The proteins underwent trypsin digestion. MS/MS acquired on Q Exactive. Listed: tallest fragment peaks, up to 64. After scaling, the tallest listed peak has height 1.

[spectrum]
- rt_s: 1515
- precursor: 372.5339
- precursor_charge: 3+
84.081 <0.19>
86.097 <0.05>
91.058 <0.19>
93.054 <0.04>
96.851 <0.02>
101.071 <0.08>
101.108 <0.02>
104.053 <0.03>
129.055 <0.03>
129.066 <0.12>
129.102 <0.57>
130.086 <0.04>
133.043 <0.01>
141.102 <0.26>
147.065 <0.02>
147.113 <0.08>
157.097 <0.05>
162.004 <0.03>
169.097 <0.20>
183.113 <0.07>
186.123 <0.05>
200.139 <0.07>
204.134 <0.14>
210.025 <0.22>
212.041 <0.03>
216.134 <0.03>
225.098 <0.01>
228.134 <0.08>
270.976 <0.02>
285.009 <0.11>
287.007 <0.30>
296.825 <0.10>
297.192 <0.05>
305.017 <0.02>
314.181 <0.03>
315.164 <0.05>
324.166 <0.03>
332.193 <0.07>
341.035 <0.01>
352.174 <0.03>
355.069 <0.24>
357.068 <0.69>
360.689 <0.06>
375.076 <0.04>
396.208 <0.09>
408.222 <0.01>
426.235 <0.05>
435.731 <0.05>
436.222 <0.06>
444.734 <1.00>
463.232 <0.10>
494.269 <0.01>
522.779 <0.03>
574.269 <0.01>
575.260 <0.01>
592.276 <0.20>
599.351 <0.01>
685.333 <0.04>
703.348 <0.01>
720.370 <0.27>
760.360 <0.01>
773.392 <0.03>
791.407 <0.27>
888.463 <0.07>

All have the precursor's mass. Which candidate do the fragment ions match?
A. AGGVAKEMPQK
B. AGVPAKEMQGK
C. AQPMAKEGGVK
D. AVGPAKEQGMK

Candidate B, AGVPAKEMQGK. b and y ions with a match: 4 for A, 15 for B, 2 for C and 11 for D.

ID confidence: 99%
Assigned peaks: 84.081 = immonium K-17; 101.071 = a2; 101.108 = immonium K; 104.053 = immonium M; 129.066 = b2; 129.102 = y1-18; 130.086 = y1-17; 141.102 = internal PA-28; 147.113 = y1; 157.097 = internal GV; 169.097 = internal PA; 186.123 = y2-18; 200.139 = a3; 204.134 = y2; 228.134 = b3; 296.825 = y8^3+; 297.192 = internal PAK; 314.181 = y3-18; 315.164 = y3-17; 332.193 = y3; 352.174 = y6-17^2+; 360.689 = y6^2+; 396.208 = y7^2+; 426.235 = internal PAKE; 435.731 = y8-18^2+; 436.222 = y8-17^2+; 444.734 = y8^2+; 463.232 = y4; 494.269 = y9^2+; 522.779 = y10^2+; 574.269 = y5-18; 592.276 = y5; 685.333 = internal PAKEMQ; 703.348 = y6-17; 720.370 = y6; 773.392 = y7-18; 791.407 = y7; 888.463 = y8